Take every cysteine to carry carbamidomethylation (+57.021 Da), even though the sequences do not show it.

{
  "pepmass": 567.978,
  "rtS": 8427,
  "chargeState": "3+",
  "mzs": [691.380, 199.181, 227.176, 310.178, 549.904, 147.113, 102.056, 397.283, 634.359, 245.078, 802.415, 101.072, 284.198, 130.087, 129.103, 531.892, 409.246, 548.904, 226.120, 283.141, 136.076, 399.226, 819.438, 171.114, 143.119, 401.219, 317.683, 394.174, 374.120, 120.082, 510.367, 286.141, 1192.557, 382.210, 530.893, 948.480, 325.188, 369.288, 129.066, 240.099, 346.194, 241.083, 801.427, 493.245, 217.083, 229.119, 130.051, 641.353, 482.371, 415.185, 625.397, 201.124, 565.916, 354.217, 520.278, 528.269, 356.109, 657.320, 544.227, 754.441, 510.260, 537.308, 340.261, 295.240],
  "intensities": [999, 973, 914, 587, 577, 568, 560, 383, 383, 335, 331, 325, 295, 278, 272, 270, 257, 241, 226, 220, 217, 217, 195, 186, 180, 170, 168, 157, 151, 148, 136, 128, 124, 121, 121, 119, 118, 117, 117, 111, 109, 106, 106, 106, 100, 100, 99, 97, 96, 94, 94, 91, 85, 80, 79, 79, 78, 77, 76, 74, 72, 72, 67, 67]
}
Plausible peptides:
- ILIGIDEEQGPQVYK | 0.99
Modified residues: none | Intensity explained: 79% | Backbone bonds with an ion: 13 of 14 | Protein's organism: Homo sapiens | Measured neutral mass: 1700.912 Da | Stretches of unproven order: none
Assigned peaks:
101.072	imm Q
102.056	imm E
129.103	y1-H2O
130.087	y1-NH3
136.076	imm Y
143.119	internal IG-CO
147.113	y1
171.114	internal IG
199.181	a2
201.124	internal ID-CO
217.083	internal DE-CO
226.120	internal PQ
227.176	b2
229.119	internal ID
245.078	internal DE
283.141	internal QGP
284.198	internal LIG
286.141	internal GID
310.178	y2
317.683	y5^2
325.188	internal PQV
340.261	b3
346.194	y6^2
356.109	internal DEE-H2O
369.288	a4
374.120	internal DEE
382.210	internal GPQV
397.283	b4
399.226	internal IGID
409.246	y3
415.185	internal GIDE
482.371	a5
510.367	b5
520.278	y4-NH3
537.308	y4
625.397	b6
634.359	y5
691.380	y6
754.441	b7
802.415	y7-NH3
819.438	y7
948.480	y8
1192.557	y10

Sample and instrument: Organism of origin: Homo sapiens. Experimental condition: material: colorectal tissue, microdissected cells (FFPE); clinical group: adenoma. Fragmentation used: HCD.